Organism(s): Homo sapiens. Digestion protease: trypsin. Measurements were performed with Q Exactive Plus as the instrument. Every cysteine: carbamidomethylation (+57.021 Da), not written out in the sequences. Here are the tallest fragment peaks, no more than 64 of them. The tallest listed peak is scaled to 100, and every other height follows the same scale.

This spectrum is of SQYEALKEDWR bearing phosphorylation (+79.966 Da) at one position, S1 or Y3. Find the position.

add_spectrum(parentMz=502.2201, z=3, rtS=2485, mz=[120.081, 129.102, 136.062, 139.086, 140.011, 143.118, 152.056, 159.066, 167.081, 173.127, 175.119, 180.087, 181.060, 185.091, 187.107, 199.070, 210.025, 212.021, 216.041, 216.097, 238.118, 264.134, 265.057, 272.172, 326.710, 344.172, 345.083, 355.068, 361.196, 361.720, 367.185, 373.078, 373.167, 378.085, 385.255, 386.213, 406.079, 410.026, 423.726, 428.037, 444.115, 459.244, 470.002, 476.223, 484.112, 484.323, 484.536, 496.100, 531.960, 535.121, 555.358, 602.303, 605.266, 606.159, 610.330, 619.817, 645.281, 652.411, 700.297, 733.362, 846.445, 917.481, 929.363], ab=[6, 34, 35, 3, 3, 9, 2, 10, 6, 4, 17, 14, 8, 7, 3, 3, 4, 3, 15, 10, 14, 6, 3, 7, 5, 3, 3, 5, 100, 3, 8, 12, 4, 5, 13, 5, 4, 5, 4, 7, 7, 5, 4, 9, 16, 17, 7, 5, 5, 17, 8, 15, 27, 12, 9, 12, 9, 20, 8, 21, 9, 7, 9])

Putting the modification on Y3 matches b2 at 216.097 and y9 2+ at 645.281; putting it on S1 does not. Modification site Y3, peptide SQY[Phospho]EALKEDWR.

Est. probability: 0.99
Marked peaks: y1 (175.119); b2-NH3 (199.070); immonium Y(ph) (216.041); b2 (216.097); y2-NH3 (344.172); y2 (361.196); y5 2+ (367.185); y6 2+ (423.726); int Y[Phospho]EA (444.115); y7 2+ (459.244); y3 (476.223); y4 (605.266); y9 2+ (645.281); y10-H2O 2+ (700.297); y5 (733.362); y6 (846.445); y7 (917.481)